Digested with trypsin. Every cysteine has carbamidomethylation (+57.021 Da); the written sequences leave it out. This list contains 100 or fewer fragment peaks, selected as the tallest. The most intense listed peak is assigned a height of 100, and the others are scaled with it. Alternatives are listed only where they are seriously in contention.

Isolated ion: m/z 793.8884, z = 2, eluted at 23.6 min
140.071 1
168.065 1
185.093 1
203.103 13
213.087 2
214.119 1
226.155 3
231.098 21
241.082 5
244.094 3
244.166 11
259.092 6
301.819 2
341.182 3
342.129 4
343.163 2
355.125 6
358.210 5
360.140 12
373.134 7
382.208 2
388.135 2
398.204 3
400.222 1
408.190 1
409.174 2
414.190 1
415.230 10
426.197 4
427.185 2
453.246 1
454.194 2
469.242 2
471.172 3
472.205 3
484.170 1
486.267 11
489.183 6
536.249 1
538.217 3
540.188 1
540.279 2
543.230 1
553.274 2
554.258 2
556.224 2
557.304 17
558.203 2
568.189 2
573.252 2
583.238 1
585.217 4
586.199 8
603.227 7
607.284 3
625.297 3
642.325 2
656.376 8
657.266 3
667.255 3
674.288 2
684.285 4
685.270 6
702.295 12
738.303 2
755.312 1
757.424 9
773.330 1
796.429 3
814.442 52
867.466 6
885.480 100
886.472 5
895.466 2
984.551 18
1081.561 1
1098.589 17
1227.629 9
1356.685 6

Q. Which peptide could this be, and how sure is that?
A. TEEENVAGTVAAGNPK (prob. 99%)

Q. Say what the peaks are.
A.
244.166	y2
358.210	y3
415.230	y4
486.267	y5
557.304	y6
656.376	y7
757.424	y8
814.442	y9
885.480	y10
984.551	y11
1098.589	y12
1227.629	y13
1356.685	y14
231.098	b2
360.140	b3
489.183	b4
603.227	b5
702.295	b6
773.330	b7
226.155	y2-H2O
341.182	y3-NH3
398.204	y4-NH3
469.242	y5-NH3
540.279	y6-NH3
796.429	y9-H2O
867.466	y10-H2O
1081.561	y12-NH3
213.087	b2-H2O
342.129	b3-H2O
471.172	b4-H2O
585.217	b5-H2O
586.199	b5-NH3
684.285	b6-H2O
685.270	b6-NH3
203.103	a2
214.119	int. NV
241.082	int. EE-H2O
244.094	int. EN
259.092	int. EE
343.163	int. ENV
355.125	int. EEN-H2O
373.134	int. EEN
388.135	int. EEE
472.205	int. EENV

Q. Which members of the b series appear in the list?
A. b2, b3, b4, b5, b6 and b7.